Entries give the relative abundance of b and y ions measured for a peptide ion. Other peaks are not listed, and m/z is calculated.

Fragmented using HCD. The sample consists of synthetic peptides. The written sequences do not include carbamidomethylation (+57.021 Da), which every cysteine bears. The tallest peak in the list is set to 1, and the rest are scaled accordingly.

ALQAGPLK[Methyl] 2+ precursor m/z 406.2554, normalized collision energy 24
161.128;0.120 y1,
185.128;0.360 b2,
214.647;0.030 y4++,
274.213;0.020 y2,
313.187;0.170 b3,
314.195;0.220 y6++,
370.737;0.110 y7++,
371.265;0.050 y3,
384.224;0.040 b4,
428.287;0.360 y4,
499.324;0.760 y5,
627.382;1.000 y6,
740.466;0.020 y7

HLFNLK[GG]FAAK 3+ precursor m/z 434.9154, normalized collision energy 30
147.113;0.330 y1,
218.150;0.460 y2,
218.631;0.020 y4++,
251.150;0.480 b2,
289.187;0.310 y3,
339.700;0.030 y5++,
396.242;0.050 y6++,
398.219;0.160 b3,
434.245;0.050 b6++,
436.255;1.000 y4,
512.262;0.450 b4,
625.346;0.440 b5,
678.393;0.240 y5,
791.477;0.040 y6,
867.484;0.050 b6

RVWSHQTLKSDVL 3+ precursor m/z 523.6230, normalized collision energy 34
132.102;1.000 y1,
231.170;0.120 y2,
333.677;0.290 b5++,
397.706;0.590 b6++,
442.256;0.160 b3,
448.230;0.550 b7++,
452.261;0.130 y8++,
504.772;0.210 b8++,
529.288;0.590 b4,
561.324;0.130 y5,
568.820;0.270 b9++,
612.336;0.290 b10++,
666.347;0.800 b5,
669.849;0.820 b11++,
719.383;0.640 b12++,
775.456;0.150 y7,
794.406;0.110 b6,
895.453;0.110 b7,
903.515;0.200 y8,
1008.537;0.160 b8

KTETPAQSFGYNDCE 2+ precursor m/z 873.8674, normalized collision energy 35
148.060;0.130 y1,
230.150;0.100 b2,
308.091;1.000 y2,
359.193;0.080 b3,
422.214;0.020 b8++,
423.118;0.170 y3,
460.240;0.350 b4,
537.161;0.110 y4,
557.293;0.050 b5,
628.330;0.150 b6,
700.224;0.040 y5,
756.389;0.230 b7,
757.246;0.040 y6,
843.421;0.160 b8,
990.489;0.140 b9,
1047.510;0.120 b10,
1210.574;0.070 b11,
1324.617;0.030 b12,
1439.644;0.040 b13

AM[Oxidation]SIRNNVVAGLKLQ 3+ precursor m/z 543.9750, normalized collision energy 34
147.076;0.210 y1,
219.080;0.270 b2,
260.160;0.190 y2,
306.112;0.060 b3,
315.203;0.020 y6++,
345.174;0.070 b6++,
388.255;0.460 y3,
402.195;0.820 b7++,
451.729;0.300 b8++,
501.340;0.140 y4,
558.361;0.530 y5,
575.297;0.050 b5,
606.365;0.020 y11++,
629.398;1.000 y6,
662.907;0.020 y12++,
689.340;0.120 b6,
706.423;0.200 y13++,
728.466;0.480 y7,
803.383;0.970 b7,
902.451;0.480 b8,
1001.520;0.040 b9,
1129.578;0.020 b11,
1242.662;0.020 b12

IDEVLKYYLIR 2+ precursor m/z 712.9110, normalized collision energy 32
175.119;0.200 y1,
229.118;0.540 b2,
288.203;0.060 y2,
358.161;0.820 b3,
401.287;0.080 y3,
428.258;0.090 y6++,
457.229;0.360 b4,
484.800;0.100 y7++,
534.334;0.110 y8++,
564.350;0.280 y4,
570.313;0.060 b5,
598.856;0.320 y9++,
656.369;0.410 y10++,
727.414;0.950 y5,
855.509;1.000 y6,
861.472;0.040 b7,
968.593;0.930 y7,
1024.535;0.020 b8,
1067.661;0.210 y8,
1137.619;0.020 b9,
1196.704;0.120 y9,
1311.731;0.110 y10

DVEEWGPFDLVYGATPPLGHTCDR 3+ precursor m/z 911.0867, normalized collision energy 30
175.119;0.060 y1,
215.103;0.320 b2,
344.145;0.290 b3,
473.188;0.160 b4,
478.224;0.050 y8++,
526.751;0.530 y9++,
551.224;0.030 y4,
577.275;0.040 y10++,
716.289;0.060 b6,
722.836;0.070 y13++,
745.305;0.060 y6,
772.370;0.050 y14++,
828.912;0.040 y15++,
955.441;0.150 y8,
1008.486;0.050 y18++,
1036.997;0.150 y19++,
1052.494;1.000 y9,
1130.036;0.040 y20++,
1153.542;0.210 y10,
1224.579;0.040 y11,
1281.600;0.350 y12,
1444.664;0.280 y13

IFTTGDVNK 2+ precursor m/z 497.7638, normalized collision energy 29
147.113;0.040 y1,
261.160;0.400 b2,
360.224;0.090 y3,
362.207;0.030 b3,
475.251;0.020 y4,
532.273;0.160 y5,
633.320;0.250 y6,
734.368;1.000 y7,
881.436;0.320 y8

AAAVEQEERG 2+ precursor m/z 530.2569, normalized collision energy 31
143.081;0.340 b2,
214.119;0.490 b3,
232.140;0.050 y2,
313.187;0.100 b4,
361.183;0.090 y3,
374.167;0.040 y6++,
423.701;0.090 y7++,
442.230;0.020 b5,
490.226;0.160 y4,
618.284;0.370 y5,
747.327;1.000 y6,
846.395;0.350 y7,
917.432;0.350 y8,
988.469;0.030 y9

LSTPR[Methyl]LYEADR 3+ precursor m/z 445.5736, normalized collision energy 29
175.119;0.110 y1,
201.123;0.060 b2,
361.183;0.060 y3,
468.749;0.010 y7++,
490.226;0.030 y4,
517.275;0.380 y8++,
567.799;0.410 y9++,
611.315;1.000 y10++,
653.289;0.020 y5,
766.373;0.030 y6

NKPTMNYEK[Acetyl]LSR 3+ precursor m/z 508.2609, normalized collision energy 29
175.119;0.110 y1,
243.145;0.110 b2,
262.151;0.350 y2,
273.174;0.090 y4++,
286.647;0.010 b5++,
337.695;0.010 y5++,
343.668;0.060 b6++,
375.235;0.570 y3,
419.227;0.120 y6++,
425.200;0.020 b7++,
441.246;0.120 b4,
545.341;1.000 y4,
572.286;0.210 b5,
640.819;0.080 y10++,
674.383;0.650 y5,
686.329;0.280 b6,
704.866;0.040 y11++,
837.446;0.320 y6,
849.392;0.110 b7,
951.489;0.140 y7,
978.435;0.110 b8,
1082.530;0.020 y8,
1183.578;0.020 y9

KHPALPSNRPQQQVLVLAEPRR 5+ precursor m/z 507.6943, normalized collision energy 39
175.119;1.000 y1,
214.640;0.550 y3++,
217.629;0.090 b4++,
266.161;0.520 b2,
274.171;0.030 b5++,
314.680;0.080 y5++,
363.214;0.100 b3,
371.222;0.360 y6++,
420.756;0.410 y7++,
428.273;0.320 y3,
434.251;0.480 b4,
477.298;0.540 y8++,
526.832;0.190 y9++,
547.335;0.250 b5,
557.315;0.080 y4,
602.015;0.070 y15+++,
613.841;0.070 b11++,
628.353;0.260 y5,
631.026;0.360 y16+++,
663.376;0.500 y17+++,
677.871;0.070 b12++,
741.437;0.240 y6,
767.447;0.080 y13++,
840.505;0.100 y7,
953.589;0.090 y8

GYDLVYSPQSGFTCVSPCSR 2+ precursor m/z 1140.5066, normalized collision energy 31
175.119;0.050 y1,
221.092;0.170 b2,
262.151;0.030 y2,
336.119;0.880 b3,
449.203;0.350 b4,
519.234;0.440 y4,
548.271;0.180 b5,
606.266;0.490 y5,
705.335;0.100 y6,
711.335;0.050 b6,
741.827;0.160 y13++,
785.343;0.030 y14++,
798.367;0.050 b7,
865.365;0.150 y7,
966.413;0.190 y8,
1113.482;0.090 y9,
1170.503;0.200 y10,
1257.535;0.270 y11,
1385.594;0.080 y12,
1482.646;1.000 y13,
1569.678;0.560 y14,
1732.742;0.460 y15,
1831.810;0.050 y16